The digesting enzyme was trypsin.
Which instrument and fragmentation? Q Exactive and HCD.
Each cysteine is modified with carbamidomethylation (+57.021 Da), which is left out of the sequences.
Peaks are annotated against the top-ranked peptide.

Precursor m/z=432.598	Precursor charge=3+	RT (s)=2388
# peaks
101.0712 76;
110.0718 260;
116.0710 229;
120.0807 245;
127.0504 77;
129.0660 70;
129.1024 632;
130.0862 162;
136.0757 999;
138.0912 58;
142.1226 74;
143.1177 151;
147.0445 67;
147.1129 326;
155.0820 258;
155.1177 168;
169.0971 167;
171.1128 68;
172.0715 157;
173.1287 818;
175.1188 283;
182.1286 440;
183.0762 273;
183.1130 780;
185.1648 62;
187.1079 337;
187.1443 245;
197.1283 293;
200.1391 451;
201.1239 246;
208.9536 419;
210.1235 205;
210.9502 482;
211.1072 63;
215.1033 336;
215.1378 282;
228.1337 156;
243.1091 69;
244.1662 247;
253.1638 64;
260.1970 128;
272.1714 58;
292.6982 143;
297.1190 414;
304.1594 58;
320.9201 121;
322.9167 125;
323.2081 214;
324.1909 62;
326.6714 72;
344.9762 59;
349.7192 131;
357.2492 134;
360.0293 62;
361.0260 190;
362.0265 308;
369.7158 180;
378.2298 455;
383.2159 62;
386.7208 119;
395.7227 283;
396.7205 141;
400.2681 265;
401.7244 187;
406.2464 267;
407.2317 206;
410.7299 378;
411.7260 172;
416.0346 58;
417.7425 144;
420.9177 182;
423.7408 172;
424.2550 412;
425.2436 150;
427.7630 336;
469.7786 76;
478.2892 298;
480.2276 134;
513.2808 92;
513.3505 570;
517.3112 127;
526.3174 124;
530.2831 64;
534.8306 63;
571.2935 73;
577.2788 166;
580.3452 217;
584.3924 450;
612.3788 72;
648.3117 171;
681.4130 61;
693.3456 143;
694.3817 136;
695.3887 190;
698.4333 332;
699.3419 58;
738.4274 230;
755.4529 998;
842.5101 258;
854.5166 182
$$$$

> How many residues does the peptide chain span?
Peptide length = 12 residues.

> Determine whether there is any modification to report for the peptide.
Nope.

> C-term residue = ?
Residue: lysine (K).

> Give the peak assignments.
y1 +K (147.1129), y2 +P (244.1662), y3 +R (400.2681), y4 +L (513.3505), y5 +A (584.3924), y5²⁺ (292.6982), y6 +N (698.4333), y6²⁺ (349.7192), y7 +G (755.4529), y7²⁺ (378.2298), y8 +V (854.5166), y8²⁺ (427.7630), y9²⁺ +T (478.2892), y10²⁺ +L (534.8306), b2 +QV (228.1337), y1-H2O (129.1024), y1-NH3 (130.0862), y6-NH3 (681.4130), y7-NH3 (738.4274), y7-NH3²⁺ (369.7158), y9-NH3²⁺ (469.7786), y10-NH3²⁺ (526.3174), b2-H2O (210.1235), b2-NH3 (211.1072), b3-H2O (323.2081), b3-NH3 (324.1909), b4-H2O (424.2550), b4-NH3 (425.2436), b6-H2O (580.3452), b7-H2O (694.3817), a1 (101.0712), a2 (200.1391), internal-GNA (243.1091)

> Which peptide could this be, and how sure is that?
QVLTVGNALRPK, probability 0.99